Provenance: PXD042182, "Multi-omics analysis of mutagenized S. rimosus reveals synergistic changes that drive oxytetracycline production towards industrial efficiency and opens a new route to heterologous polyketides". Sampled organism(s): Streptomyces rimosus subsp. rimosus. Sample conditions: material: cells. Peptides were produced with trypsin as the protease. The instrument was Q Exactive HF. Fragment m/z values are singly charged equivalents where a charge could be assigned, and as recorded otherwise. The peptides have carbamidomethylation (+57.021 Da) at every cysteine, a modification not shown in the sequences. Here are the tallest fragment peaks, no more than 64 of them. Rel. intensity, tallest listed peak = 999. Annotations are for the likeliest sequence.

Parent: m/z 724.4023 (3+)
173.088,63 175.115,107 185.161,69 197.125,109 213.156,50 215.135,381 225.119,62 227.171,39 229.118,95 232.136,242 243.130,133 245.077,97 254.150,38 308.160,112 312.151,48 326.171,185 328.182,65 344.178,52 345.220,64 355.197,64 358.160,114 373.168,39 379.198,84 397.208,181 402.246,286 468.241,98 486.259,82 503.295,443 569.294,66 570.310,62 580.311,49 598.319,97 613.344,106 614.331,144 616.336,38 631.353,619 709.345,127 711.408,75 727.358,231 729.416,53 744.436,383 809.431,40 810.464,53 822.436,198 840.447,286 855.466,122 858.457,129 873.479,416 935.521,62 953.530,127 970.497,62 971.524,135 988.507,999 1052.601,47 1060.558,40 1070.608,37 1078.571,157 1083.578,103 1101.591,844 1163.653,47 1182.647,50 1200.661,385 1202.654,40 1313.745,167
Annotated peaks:
229.118	int LD
245.077	int DE
326.171	b3-H2O
344.178	b3
358.160	int LDE
397.208	b4-H2O
402.246	y4
468.241	b5-H2O
486.259	b5
503.295	y5
569.294	b6-H2O
613.344	y6-H2O
614.331	y6-NH3
631.353	y6
727.358	b8-H2O
744.436	y7
840.447	b9-H2O
855.466	y8-H2O
858.457	b9
873.479	y8
953.530	b10-H2O
970.497	y9-H2O
988.507	y9
1052.601	b11-H2O
1070.608	b11
1083.578	y10-H2O
1101.591	y10
1182.647	y11-H2O
1200.661	y11
1313.745	y12
What it could be:
* EITAATGTLLVLDEIQTGIGR, confident, 99%
Modifications: none; Formula: C94H163N25O33; Matched intensity: 70%; Bonds covered: 11 of 20; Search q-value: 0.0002; From protein: Acetylornithine aminotransferase (argD2, A0ABY3ZAG6); Order taken from the database: E1-T3, T6-L9, G18-R21